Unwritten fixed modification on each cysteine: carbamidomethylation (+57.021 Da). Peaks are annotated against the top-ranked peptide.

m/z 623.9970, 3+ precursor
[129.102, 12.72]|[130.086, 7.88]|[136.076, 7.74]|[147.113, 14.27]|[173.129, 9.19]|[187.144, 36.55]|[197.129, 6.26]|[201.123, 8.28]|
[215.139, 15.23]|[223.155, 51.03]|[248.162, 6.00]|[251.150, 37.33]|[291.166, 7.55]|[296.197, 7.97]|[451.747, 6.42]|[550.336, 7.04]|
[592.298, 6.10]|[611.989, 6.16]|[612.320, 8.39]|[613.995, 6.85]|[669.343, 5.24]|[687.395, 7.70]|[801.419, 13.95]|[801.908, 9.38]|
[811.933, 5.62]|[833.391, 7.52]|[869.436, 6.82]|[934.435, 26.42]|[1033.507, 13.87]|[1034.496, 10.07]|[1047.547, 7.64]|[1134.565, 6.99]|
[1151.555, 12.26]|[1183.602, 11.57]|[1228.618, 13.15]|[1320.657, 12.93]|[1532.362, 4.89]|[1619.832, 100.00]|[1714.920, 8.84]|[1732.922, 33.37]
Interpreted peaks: none made
Top hit: none found

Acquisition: Biological source: Arabidopsis thaliana. Sample conditions: strain: Col-0; material: root; treatment: biotin 150 µM, 1 h; extract: streptavidin pull-down of biotinylated proteins. The peptides result from digestion with trypsin. Acquisition was done on Q Exactive HF. Charge deconvolution was applied to those fragments whose charge was readable.